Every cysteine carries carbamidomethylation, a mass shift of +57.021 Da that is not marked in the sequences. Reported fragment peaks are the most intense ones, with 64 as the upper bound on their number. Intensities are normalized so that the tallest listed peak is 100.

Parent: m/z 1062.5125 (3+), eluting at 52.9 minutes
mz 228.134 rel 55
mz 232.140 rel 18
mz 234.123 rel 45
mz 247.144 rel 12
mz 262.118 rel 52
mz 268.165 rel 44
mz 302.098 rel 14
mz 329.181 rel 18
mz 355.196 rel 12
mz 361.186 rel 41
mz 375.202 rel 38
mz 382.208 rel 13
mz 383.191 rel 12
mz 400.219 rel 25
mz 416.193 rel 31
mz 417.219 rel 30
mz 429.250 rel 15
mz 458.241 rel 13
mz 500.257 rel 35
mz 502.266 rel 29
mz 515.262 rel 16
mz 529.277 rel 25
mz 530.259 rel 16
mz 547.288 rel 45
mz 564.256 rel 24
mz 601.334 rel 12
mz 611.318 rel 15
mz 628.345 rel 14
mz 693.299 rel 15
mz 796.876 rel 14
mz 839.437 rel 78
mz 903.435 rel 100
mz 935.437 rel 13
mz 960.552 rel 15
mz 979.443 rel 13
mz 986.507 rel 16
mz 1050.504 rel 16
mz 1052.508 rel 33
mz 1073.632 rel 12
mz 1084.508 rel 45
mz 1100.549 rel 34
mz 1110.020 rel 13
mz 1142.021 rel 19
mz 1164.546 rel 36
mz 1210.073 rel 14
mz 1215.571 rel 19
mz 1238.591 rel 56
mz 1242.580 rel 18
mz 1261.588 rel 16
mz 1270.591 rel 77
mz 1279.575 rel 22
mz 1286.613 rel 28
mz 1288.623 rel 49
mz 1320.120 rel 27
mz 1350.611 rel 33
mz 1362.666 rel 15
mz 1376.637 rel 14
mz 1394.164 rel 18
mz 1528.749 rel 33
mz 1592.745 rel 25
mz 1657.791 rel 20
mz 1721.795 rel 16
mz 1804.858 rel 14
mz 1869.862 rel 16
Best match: ATINFVGSIDGELFEGGKADNFPLEM[+15.9949]GQGR
Probability correct: 99%
Molecular formula: C139H213N37O47S
Precursor mass error: +0.7 ppm
Matched intensity: 80%
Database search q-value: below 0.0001
Peak assignments: y8 (903.435); y8-64 (839.437); y24^2 (1270.591); y24-64^2 (1238.591); int(IN) (228.134); int(NF) (262.118); b5 (547.288); int(NF-28) (234.123); y20^2 (1084.508); b3-18 (268.165); int(NFV) (361.186); int(INF) (375.202); y10 (1164.546); y5-64 (500.257); y10-64 (1100.549); y12 (1350.611); y20-64^2 (1052.508); y15-64 (1528.749); y4 (417.219); y12-64 (1286.613); y25^2 (1320.120); b4 (400.219); y15 (1592.745); b5-18 (529.277); y5 (564.256); y11 (1279.575); y16-64 (1657.791); y21^2 (1142.021); y11-64 (1215.571); int(TIN) (329.181); y2 (232.140); b5-17 (530.259); y9 (1050.504); y9-64 (986.507); y16 (1721.795); y6 (693.299); y17-64 (1804.858); b6-18 (628.345); int(DGE) (302.098); y15^2 (796.876); b26-17^2 (1376.637); y21-64^2 (1110.020); b4-18 (382.208); b4-17 (383.191); int(FV) (247.144)

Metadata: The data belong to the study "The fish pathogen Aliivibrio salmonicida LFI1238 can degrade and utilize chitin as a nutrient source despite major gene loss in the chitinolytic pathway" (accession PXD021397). The sample is from Aliivibrio salmonicida LFI1238. Recorded for this sample: strain: LFI1238; medium: minimal medium with 1% beta-chitin as sole carbon source; time: mid-exponential phase. Proteolysis was carried out with trypsin. The measurements used Q Exactive as the mass spectrometer and HCD for fragmentation.